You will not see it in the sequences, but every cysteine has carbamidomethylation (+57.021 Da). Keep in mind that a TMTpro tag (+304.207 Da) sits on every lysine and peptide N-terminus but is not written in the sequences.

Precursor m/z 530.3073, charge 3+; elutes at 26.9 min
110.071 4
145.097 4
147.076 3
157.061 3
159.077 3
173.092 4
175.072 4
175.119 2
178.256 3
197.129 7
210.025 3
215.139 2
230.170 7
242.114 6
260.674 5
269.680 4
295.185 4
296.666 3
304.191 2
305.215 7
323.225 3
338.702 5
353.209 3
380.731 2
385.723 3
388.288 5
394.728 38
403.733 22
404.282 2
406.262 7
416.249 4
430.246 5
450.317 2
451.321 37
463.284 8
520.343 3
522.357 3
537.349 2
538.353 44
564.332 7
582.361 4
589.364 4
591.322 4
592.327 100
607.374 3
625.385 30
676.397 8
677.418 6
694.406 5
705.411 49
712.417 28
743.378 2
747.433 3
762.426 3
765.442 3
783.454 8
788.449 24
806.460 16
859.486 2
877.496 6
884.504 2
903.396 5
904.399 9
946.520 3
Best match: TGEITASSSK (prob. 0.99)
Elemental formula: C55[13C]14H119N13[15N]4O24
Mass error: +2.2 ppm
Matched intensity: 72%
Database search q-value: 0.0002
Fragment ions: b3 592.327 | b4 705.411 | y2 538.353 | y1 451.321 | y3 625.385 | y4 712.417 | b5-H2O 788.449 | b5 806.460 | y5 783.454 | b2 463.284 | intact tag 305.215 | int(IT-H2O) 197.129 | b1 406.262 | a3 564.332 | a4 677.418 | b6 877.496 | y2-H2O^2 260.674 | y4-H2O 694.406 | int(TA) 173.092 | int(TA-CO) 145.097 | y2^2 269.680 | int(SS) 175.072 | int(SS-H2O) 157.061 | int(SS-CO) 147.076 | b7-H2O 946.520 | y3-H2O 607.374 | y2-H2O 520.343 | int(AS) 159.077 | y5-H2O 765.442 | y3-H2O^2 304.191 | int(IT) 215.139 | y6 884.504 | b6-H2O 859.486

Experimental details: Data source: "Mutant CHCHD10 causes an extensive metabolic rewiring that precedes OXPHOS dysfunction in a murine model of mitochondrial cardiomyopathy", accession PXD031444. Source organism: Mus musculus. Recorded for this sample: material: heart. The peptides come from proteins digested with trypsin. These are HCD spectra acquired on Orbitrap Fusion Lumos.